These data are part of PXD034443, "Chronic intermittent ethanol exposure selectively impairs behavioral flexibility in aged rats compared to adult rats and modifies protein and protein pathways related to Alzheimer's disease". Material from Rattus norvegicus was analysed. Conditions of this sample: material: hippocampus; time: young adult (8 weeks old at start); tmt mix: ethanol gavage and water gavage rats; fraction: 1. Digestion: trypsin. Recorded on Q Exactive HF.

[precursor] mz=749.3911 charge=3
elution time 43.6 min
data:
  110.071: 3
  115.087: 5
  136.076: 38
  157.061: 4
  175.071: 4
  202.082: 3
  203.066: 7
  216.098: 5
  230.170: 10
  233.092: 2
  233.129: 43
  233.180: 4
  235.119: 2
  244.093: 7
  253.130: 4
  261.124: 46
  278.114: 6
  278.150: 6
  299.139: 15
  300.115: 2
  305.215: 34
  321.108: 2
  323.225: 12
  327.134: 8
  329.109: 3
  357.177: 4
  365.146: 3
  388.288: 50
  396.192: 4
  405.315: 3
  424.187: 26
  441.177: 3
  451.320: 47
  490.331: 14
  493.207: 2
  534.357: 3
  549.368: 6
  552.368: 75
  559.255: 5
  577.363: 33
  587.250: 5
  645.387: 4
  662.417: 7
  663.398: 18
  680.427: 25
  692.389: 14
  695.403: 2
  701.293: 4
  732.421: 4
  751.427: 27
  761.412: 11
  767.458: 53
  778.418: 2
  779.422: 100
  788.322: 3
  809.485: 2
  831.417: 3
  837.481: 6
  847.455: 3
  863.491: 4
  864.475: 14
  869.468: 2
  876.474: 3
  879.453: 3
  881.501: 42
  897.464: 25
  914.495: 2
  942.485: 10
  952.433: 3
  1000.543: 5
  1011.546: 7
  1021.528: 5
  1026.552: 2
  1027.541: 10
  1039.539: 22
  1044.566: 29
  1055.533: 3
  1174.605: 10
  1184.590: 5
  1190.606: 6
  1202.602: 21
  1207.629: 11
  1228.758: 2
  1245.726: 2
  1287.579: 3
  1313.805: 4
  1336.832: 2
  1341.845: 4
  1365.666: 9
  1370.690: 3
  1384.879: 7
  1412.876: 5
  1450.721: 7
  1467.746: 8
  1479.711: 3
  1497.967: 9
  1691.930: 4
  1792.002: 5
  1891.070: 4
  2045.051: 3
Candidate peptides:
* SDSGK(tmtpro)PYYYNSQTK(tmtpro) | 0.99
Mass error: +0.1 ppm
Cleavages seen: 10 of 13
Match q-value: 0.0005
Species: Rattus norvegicus
Precursor neutral mass: 2245.151 Da
Order taken from the database: S1-D2, S3-K5
Peak assignments:
ion	m/z
b5	779.422
y2	552.368
y4	767.458
y1	451.320
int(PY)	261.124
int(PY-CO)	233.129
y5	881.501
Imm-Y	136.076
intact tag	305.215
int(SGK(tmtpro))	577.363
y6	1044.566
a5	751.427
int(PYY)	424.187
y3	680.427
b7	1039.539
b8	1202.602
y3-NH3	663.398
int(YY-CO)	299.139
int(DSGK(tmtpro))	692.389
int(GK(tmtpro))	490.331
y5-NH3	864.475
y7	1207.629
b5-H2O	761.412
a8	1174.605
y6-NH3	1027.541
b9	1365.666
y9	1467.746
int(YY)	327.134
a7	1011.546
b2	203.066
y9-NH3	1450.721
y3-H2O	662.417
y7-NH3	1190.606
int(YN)	278.114
int(SQ)	216.098
b8-H2O	1184.590
int(PYYY)	587.250
b7-H2O	1021.528
int(PYYYN)	701.293
a2	175.071
y5-H2O	863.491
b4-H2O	329.109
y2-H2O	534.357
int(NS)	202.082
b10	1479.711
int(PYYYNS)	788.322
int(YYN)	441.177
int(YNS)	365.146
b6	876.474
y8	1370.690
int(YNSQ)	493.207
y6-H2O	1026.552